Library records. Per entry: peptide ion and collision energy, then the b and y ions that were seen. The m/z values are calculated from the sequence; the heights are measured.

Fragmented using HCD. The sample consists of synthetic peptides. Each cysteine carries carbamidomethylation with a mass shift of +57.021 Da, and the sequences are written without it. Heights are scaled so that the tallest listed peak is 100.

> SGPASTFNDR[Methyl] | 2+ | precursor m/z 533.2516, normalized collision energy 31
- 753.353[100%] "y6"
- 461.225[59%] "y8++"
- 666.321[45%] "y5"
- 824.390[42%] "y7"
- 242.114[32%] "b3"
- 565.273[27%] "y4"
- 189.135[12%] "y1"
- 313.151[10%] "b4"
- 418.204[9%] "y3"
- 921.442[6%] "y8"
- 304.162[5%] "y2"
- 489.736[5%] "y9++"
- 145.061[3%] "b2"
- 400.183[3%] "b5"
- 648.299[2%] "b7"

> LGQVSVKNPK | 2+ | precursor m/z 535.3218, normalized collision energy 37
- 672.404[100%] "y6"
- 299.171[65%] "b3"
- 771.472[49%] "y7"
- 244.166[44%] "y2"
- 358.208[43%] "y3"
- 486.303[28%] "y4"
- 478.780[26%] "y9++"
- 171.113[21%] "b2"
- 585.372[17%] "y5"
- 956.552[14%] "y9"
- 147.113[11%] "y1"
- 386.240[10%] "y7++"
- 336.706[7%] "y6++"
- 398.240[5%] "b4"
- 826.478[5%] "b8"
- 899.531[4%] "y8"
- 450.269[3%] "y8++"
- 485.272[3%] "b5"

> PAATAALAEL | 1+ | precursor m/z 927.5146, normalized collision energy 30
- 483.256[100%] "b6"
- 240.134[60%] "b3"
- 341.182[59%] "b4"
- 412.219[58%] "b5"
- 596.340[47%] "b7"
- 667.377[30%] "b8"
- 169.097[22%] "b2"

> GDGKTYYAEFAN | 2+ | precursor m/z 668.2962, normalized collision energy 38
- 985.426[100%] "b9"
- 133.061[82%] "y1"
- 856.384[71%] "b8"
- 785.346[66%] "b7"
- 622.283[48%] "b6"
- 204.098[36%] "y2"
- 459.220[30%] "b5"
- 358.172[19%] "b4"
- 173.056[14%] "b2"
- 351.166[12%] "y3"
- 1132.495[6%] "b10"
- 230.077[4%] "b3"
- 428.695[4%] "b8++"
- 493.217[4%] "b9++"

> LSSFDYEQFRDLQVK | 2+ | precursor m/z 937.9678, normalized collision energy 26
- 663.346[100%] "y10++"
- 246.181[73%] "y2"
- 837.910[72%] "y13++"
- 487.324[62%] "y4"
- 815.381[49%] "b13++"
- 1388.612[47%] "b11"
- 147.113[44%] "y1"
- 881.426[44%] "y14++"
- 1629.754[31%] "b13"
- 1033.579[30%] "y8"
- 864.915[29%] "b14++"
- 550.251[27%] "b5"
- 905.520[27%] "y7"
- 1162.621[24%] "y9"
- 1325.685[24%] "y10"
- 694.810[23%] "b11++"
- 374.240[22%] "y3"
- 1501.696[22%] "b12"
- 794.394[21%] "y12++"
- 758.452[20%] "y6"
- 1728.823[19%] "b14"
- 720.859[17%] "y11++"
- 1440.712[17%] "y11"
- 201.123[16%] "b2"
- 602.351[11%] "y5"
- 842.357[10%] "b7"
- 1273.585[8%] "b10"
- 751.352[7%] "b12++"
- 970.415[7%] "b8"
- 288.155[6%] "b3"
- 713.314[6%] "b6"

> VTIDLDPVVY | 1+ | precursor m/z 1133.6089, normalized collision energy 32
- 429.234[100%] "b4"
- 477.271[85%] "y4"
- 281.150[79%] "y2"
- 201.123[71%] "b2"
- 657.345[42%] "b6"
- 853.467[21%] "b8"
- 754.398[17%] "b7"
- 542.318[15%] "b5"
- 314.207[13%] "b3"
- 182.081[10%] "y1"
- 380.218[6%] "y3"
- 952.535[6%] "b9"
- 592.298[4%] "y5"